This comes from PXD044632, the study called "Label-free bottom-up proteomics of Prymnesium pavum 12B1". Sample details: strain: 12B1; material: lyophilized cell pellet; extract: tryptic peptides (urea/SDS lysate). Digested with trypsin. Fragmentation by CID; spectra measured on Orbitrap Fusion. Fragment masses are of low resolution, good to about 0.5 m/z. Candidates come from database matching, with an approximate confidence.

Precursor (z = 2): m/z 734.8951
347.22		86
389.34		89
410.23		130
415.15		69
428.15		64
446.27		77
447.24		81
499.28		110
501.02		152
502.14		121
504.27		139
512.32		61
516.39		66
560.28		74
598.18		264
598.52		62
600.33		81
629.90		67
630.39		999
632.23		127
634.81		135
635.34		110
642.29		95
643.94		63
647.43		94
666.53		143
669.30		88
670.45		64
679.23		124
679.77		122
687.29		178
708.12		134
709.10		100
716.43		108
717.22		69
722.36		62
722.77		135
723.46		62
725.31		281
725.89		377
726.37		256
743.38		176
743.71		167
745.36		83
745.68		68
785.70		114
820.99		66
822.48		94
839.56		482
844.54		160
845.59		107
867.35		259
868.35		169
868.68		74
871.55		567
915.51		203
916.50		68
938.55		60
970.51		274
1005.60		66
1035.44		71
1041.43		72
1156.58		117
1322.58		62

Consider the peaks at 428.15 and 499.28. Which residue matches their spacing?
That is a gap of 71.13, so it matches alanine (A) (residue mass 71.04).

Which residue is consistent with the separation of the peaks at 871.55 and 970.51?
A gap of 98.96 fits valine (V), residue mass 99.07.

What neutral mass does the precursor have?
Result 1467.776 Da; calc: (m/z − 1.00728) × 2.

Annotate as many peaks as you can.
347.22,y3 +TAR
630.39,y5 +PW
743.38,y6 +L
871.55,y7 +Q
970.51,y8 +V
1041.43,y9 +A
1156.58,y10 +D
428.15,b5
499.28,b6 +A
598.18,b7 +V
839.56,b9 +QL
516.39,y4-NH3
512.32,y9-H2O²⁺
1322.58,y12-H2O
410.23,b5-H2O
822.48,b9-NH3
725.89,precursor-H2O²⁺

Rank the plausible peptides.
1. AGLADAVQLPWTAR 0.99

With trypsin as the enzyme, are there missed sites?
Zero missed sites.

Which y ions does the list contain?
y3, y5, y6, y7, y8, y9 and y10.